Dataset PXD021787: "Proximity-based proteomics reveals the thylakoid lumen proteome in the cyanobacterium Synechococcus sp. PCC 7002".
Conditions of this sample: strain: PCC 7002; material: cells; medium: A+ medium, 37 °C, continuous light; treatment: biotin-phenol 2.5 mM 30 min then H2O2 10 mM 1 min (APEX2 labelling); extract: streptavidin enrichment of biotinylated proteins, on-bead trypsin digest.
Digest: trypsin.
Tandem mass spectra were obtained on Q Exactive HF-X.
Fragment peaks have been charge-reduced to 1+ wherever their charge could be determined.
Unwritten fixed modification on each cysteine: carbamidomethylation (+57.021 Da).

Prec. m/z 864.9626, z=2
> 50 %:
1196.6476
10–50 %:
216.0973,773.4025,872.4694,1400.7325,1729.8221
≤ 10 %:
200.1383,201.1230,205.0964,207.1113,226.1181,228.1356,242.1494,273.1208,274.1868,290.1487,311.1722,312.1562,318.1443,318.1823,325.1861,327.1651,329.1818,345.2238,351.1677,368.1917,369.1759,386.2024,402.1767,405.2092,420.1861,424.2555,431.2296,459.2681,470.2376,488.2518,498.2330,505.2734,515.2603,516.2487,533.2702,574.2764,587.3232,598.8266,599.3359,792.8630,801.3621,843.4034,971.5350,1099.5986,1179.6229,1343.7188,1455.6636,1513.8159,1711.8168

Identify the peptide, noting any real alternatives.
  SQLGFPQVVWQNAVR, probability 99%

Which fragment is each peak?
200.1383 [int. QV-28], 205.0964 [int. GF], 216.0973 [b2], 226.1181 [int. PQ], 228.1356 [int. QV], 242.1494 [int. QL], 274.1868 [y2], 311.1722 [b3-18], 312.1562 [b3-17], 318.1823 [int. LGF], 325.1861 [int. PQV], 329.1818 [b3], 345.2238 [y3], 368.1917 [b4-18], 369.1759 [b4-17], 386.2024 [b4], 424.2555 [int. PQVV], 459.2681 [y4], 505.2734 [a5], 515.2603 [b5-18], 516.2487 [b5-17], 533.2702 [b5], 587.3232 [y5], 598.8266 [y10(2+)], 773.4025 [y6], 872.4694 [y7], 971.5350 [y8], 1099.5986 [y9], 1179.6229 [y10-17], 1196.6476 [y10], 1343.7188 [y11], 1400.7325 [y12], 1513.8159 [y13]

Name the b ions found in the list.
b2, b3, b4 and b5.